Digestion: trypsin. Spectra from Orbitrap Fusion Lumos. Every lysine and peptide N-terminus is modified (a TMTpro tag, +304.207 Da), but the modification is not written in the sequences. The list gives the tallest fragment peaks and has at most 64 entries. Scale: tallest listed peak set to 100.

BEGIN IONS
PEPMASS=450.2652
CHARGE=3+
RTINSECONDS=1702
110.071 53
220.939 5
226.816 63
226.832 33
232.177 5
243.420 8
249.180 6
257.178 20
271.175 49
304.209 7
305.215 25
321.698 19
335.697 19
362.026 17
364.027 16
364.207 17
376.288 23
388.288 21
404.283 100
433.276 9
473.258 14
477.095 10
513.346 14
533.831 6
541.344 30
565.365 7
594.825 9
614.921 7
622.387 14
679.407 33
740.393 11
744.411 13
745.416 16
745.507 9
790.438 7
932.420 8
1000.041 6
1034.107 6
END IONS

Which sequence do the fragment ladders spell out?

Given a precursor m/z of 450.2652 and a charge of 3+, the neutral mass equals 1347.774 Da.

y ions, from the C-terminus, starting at water plus a proton (19.018):
y2 565.365: +546.347 = a gap, perhaps K(+304.21) + N
y3 622.387: +57.022 = G
y4 679.407: +57.020 = G
Between the last y ion and the whole peptide (MH+): 669.37 = a gap, not read here

In the b series, reading runs from the N-terminus and begins at a proton (1.007):
b1 404.283: +403.276 = V with the terminal +304.21
b2 541.344: +137.061 = H

Across the two ladders, b 541.344 to the complement of y 679.407: 129.04 = a gap consistent with E

What the steps support is VH[129.04]GG[546.347]; they leave the rest open.

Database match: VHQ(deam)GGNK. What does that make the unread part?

The gap of 129.04 is Q(deam), calculated 129.043.
The gap of 546.347 is NK(tmtpro), calculated 546.345.
Its calculated mass is 1347.776 Da, and the precursor gives 1347.774.

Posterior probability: 98%
Matched peaks: H immonium (110.071), b2^2+ (271.175), whole tag (305.215), b3^2+ (335.697), b4^2+ (364.207), a1 (376.288), b1 (404.283), y6^2+ (473.258), a2 (513.346), b2 (541.344), y2 (565.365), y3 (622.387), y4 (679.407)